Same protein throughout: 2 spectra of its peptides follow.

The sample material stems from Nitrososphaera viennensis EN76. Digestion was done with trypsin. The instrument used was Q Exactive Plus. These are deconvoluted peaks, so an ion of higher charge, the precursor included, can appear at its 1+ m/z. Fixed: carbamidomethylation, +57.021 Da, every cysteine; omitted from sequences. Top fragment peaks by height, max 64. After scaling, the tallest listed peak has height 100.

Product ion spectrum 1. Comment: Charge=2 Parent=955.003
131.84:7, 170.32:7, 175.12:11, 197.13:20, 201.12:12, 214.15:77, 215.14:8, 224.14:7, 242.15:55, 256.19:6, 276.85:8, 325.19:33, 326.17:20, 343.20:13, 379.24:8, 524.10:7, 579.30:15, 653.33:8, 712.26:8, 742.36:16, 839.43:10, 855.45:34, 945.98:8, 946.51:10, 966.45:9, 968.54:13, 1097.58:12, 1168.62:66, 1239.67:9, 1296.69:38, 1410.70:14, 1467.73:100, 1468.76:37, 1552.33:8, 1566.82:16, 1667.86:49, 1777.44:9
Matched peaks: y_1 = 175.12, y_4 = 579.30, y_5 = 742.36, y_6 = 855.45, y_7 = 968.54, y_8 = 1097.58, y_9 = 1168.62, y_10 = 1239.67, y_11 = 1296.69, y_12 = 1410.70, y_13 = 1467.73, y_14 = 1566.82, y_15 = 1667.86, b_2 = 242.15, b_3 = 343.20, b_2-H2O = 224.14, b_3-H2O = 325.19, b_3-NH3 = 326.17, b_7-NH3 = 653.33, a_2 = 214.15, prec-H2O(2+) = 945.98, prec-NH3(2+) = 946.51, internal IT-H2O = 197.13, internal TV = 201.12, internal IT = 215.14
Peptide candidates: {"QITVGNGAAEIIYWFAR": "firm, 99%"}

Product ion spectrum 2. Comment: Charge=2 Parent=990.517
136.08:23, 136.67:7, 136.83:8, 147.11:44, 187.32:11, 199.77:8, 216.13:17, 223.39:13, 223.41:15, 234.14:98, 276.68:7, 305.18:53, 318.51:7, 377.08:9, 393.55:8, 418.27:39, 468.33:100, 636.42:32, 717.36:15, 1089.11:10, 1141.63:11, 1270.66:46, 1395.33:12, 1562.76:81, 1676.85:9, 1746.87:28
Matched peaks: y_1 = 147.11, y_2 = 234.14, y_3 = 305.18, y_4 = 418.27, b_4 = 468.33, b_6 = 636.42, b_10 = 1141.63, b_11 = 1270.66, b_12(2+) = 717.36, b_13 = 1562.76, b_15 = 1746.87, y_2-H2O = 216.13, immonium Y = 136.08
Peptide candidates: {"RVVIPAPTFCEYELASK": "firm, 99%"}

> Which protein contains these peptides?
Aminotransferase (NVIE_024330, A0A060HMI5).

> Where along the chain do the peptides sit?
QITVGNGAAEIIYWFAR (77-93), RVVIPAPTFCEYELASK (99-115).

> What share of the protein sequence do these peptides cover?
34 of the 360 residues, or 9%.